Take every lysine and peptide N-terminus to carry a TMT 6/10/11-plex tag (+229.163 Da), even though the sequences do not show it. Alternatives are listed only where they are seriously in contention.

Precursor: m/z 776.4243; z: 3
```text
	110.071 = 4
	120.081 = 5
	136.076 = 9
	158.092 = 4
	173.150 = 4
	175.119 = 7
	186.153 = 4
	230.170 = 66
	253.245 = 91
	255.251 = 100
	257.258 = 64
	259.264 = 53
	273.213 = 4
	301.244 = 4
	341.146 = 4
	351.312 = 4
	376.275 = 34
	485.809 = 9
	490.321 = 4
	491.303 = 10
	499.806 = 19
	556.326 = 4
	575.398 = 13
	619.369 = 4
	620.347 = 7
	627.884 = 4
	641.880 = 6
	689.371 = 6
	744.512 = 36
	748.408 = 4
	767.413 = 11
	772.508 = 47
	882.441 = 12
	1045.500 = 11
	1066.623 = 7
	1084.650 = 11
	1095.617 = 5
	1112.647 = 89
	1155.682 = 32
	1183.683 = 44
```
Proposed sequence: KGQPENAVYDFEDK [99%]
Elemental formula: C96[13C]12H166N21[15N]3O32
Theoretical neutral mass: 2326.2414 Da
Error: +4.2 ppm
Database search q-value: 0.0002
Taxon: Pisum sativum
Measured neutral mass: 2326.251 Da
Ions assigned: imm(F) (120.081), imm(Y) (136.076), intact tag (230.170), int. PEN (341.146), y1 (376.275), y2 (491.303), b5(2+) (499.806), y3 (620.347), b8(2+) (641.880), a3 (744.512), y4 (767.413), b3 (772.508), y5 (882.441), y6 (1045.500), a6 (1084.650), b6-17 (1095.617), b6 (1112.647), a7 (1155.682), b7 (1183.683)

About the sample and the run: The material is from Lathyrus oleraceus subsp. oleraceus. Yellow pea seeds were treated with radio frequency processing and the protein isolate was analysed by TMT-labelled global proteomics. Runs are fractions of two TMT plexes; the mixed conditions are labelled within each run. Conditions of this sample: material: seed protein isolate. The proteins were cleaved with trypsin. Instrument of acquisition: Q Exactive.